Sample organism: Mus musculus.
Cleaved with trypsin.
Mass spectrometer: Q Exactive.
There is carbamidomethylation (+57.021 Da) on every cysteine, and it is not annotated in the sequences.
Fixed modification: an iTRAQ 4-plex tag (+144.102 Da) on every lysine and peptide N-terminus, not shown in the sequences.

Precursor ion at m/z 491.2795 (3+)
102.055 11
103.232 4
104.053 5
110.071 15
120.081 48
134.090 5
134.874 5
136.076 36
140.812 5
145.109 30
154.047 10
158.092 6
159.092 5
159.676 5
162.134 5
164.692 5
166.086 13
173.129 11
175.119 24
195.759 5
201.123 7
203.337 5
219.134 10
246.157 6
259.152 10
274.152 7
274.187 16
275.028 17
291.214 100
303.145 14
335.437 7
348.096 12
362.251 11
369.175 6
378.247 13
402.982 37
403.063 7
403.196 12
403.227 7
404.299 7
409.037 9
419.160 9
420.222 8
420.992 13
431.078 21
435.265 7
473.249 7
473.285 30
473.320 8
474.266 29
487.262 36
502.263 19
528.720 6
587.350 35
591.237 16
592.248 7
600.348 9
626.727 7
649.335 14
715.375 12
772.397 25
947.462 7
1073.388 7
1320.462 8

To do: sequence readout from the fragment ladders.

At charge 3+, a precursor m/z of 491.2795 gives a neutral mass of 1470.817 Da.

The y-ion series, read from the C-terminus, with a start of 19.018 (water plus a proton):
y1 175.119: +156.101 = R
y2 274.187: +99.068 = V
y3 403.227: +129.040 = E
y4 474.266: +71.039 = A
y5 587.350: +113.084 = L/I
From the end of the y ladder to the whole peptide (MH+): 884.47 = an unresolved gap

b series, N-terminal residue first, counted from a proton (1.007):
b1 259.152: +258.145 = N with the terminal +144.10
b3 487.262: +228.110 = a gap that fits D + L/I, or E + V, or M + P (order open)
b4 600.348: +113.086 = L/I
b5 715.375: +115.027 = D
b6 772.397: +57.022 = G

b 772.397 plus y 587.350 differs from the neutral mass plus two protons by 113.08 = L/I

Result: N(228.110 Da)LDGLLAEVR, incomplete where a mass is shown. Any L could be I.

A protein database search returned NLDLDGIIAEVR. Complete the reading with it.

228.110 = LD (calculated 228.111)
Total: 1470.816 Da calculated, 1470.817 Da from the precursor.

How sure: 0.99
Peak identities:
175.119 → y1
274.187 → y2
403.227 → y3
474.266 → y4
587.350 → y5
259.152 → b1
487.262 → b3
600.348 → b4
715.375 → b5
772.397 → b6
158.092 → y1-NH3
102.055 → immonium E
145.109 → tag ion